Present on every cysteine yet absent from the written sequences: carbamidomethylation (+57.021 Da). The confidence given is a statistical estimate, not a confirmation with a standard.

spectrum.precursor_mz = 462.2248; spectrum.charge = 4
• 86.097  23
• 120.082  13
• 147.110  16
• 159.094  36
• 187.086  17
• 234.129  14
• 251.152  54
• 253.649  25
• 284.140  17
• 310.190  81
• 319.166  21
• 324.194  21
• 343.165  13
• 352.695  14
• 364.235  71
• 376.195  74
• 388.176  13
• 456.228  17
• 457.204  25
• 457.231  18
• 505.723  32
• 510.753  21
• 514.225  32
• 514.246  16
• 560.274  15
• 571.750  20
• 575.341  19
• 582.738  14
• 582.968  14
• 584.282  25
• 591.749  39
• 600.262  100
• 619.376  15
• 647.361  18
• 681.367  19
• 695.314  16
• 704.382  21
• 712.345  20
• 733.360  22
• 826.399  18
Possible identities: {"LHIPWGDNSNQQHGDK": "99%"}
Calculated monoisotopic mass: 1844.8554 Da | Precursor mass error: +7.9 ppm | Cleavages seen: 12 of 15 | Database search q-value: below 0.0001 | From protein: Guanine nucleotide-binding protein subunit alpha-13 (GNA13, Q14344) | Order taken from the database: L1-H2, P4-W5, G14-D15
Fragment assignments: 147.11: y1; 319.17: y3; 456.23: y4; 584.28: y5; 712.35: y6; 457.20: y8^2; 514.23: y9^2; 571.75: y10^2; 600.26: y11^2; 251.15: b2; 364.24: b3; 647.36: b5; 704.38: b6; 352.70: b6^2; 510.75: b9^2; 695.31: y6-NH3; 505.72: y9-NH3^2; 591.75: y11-NH3^2; 619.38: a5; 284.14: PW internal; 86.10: Imm-L/I; 159.09: Imm-W

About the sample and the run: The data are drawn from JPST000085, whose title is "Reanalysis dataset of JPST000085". Taxon: Homo sapiens. Experimental condition: strain: 585A1 induced pluripotent stem cell line; material: cells. Protein cleavage by trypsin. For these measurements the instrument was TripleTOF 5600.